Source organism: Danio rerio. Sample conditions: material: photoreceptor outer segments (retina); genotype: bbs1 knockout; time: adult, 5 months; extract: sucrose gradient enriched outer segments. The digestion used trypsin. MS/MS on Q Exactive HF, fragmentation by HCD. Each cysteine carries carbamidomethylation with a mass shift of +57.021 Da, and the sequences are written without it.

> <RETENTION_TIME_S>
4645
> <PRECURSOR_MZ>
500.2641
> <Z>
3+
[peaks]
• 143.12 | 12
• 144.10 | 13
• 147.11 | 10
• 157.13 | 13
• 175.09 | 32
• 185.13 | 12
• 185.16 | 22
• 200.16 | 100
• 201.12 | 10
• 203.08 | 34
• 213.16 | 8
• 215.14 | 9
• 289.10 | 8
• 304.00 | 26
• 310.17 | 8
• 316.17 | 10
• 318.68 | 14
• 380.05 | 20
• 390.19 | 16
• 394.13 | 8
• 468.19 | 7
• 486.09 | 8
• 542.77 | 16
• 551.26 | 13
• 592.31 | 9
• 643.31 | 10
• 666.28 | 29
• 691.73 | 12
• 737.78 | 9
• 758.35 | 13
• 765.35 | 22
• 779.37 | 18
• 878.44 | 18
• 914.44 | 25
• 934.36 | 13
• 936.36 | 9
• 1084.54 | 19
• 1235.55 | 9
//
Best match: MALVGLGVDHDMLK
Confidence: secure
PTMs: none
Matched intensity: 26%
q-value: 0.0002
Source protein: Cytochrome b-c1 complex subunit 2, mitochondrial (uqcrc2b, Q6IQ59)
Measured neutral mass: 1497.770 Da
Stretches of unproven order: M1-A2, G5-L6, G7-V8, D9-L13
Annotated peaks:
ion	m/z
b2	203.08
a2	175.09
y8	914.44
y10	1084.54
y10++	542.77
y6	758.35
b3	316.17
y1	147.11
y11++	592.31